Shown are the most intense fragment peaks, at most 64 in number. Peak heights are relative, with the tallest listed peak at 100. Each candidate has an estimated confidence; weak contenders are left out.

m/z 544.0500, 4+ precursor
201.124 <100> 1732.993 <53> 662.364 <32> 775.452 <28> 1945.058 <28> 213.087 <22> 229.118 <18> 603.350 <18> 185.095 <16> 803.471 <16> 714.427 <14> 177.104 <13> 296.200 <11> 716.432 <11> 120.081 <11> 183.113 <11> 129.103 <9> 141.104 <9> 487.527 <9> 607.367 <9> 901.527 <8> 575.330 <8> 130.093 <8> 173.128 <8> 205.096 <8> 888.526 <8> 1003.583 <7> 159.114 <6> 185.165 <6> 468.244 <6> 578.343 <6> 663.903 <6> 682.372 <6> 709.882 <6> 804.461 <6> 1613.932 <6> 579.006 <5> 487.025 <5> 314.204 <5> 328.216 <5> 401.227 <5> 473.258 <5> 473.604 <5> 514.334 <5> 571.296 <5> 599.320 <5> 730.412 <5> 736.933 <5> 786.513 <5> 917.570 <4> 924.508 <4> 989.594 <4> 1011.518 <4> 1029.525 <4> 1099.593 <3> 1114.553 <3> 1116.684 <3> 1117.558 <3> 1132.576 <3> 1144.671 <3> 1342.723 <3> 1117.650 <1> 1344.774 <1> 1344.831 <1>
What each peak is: y5 at 603.350; y6 at 716.432; y7 at 803.471; y9 at 1003.583; y10 at 1116.684; y12 at 1344.774; y13++ at 736.933; y15 at 1732.993; y15+++ at 578.343; y16++ at 924.508; y17 at 1945.058; y17++++ at 487.025; b2 at 229.118; y1-H2O at 129.103; a2 at 201.124; int(PD-CO) at 185.095; int(PD) at 213.087; int(PYKVEL) at 730.412
Rank 1: DIPDPYKVELSLSINDKVK - 0.99
Mods: none
Formula: C98H161N23O32
Monoisotopic mass: 2172.1678 Da
Precursor error: +1.4 ppm
Matched intensity: 50%
Observed mass: 2172.171 Da
Residues the ladder does not order: D1-I2, P5-Y6, V8-E9, S11-L12, N15-K19

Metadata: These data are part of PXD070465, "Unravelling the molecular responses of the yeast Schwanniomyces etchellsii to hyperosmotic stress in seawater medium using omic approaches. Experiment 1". The sample: organism: Schwanniomyces etchellsii; strain: CECT 11406; material: yeast cells. Protease: trypsin. Acquisition instrument: TripleTOF 6600+.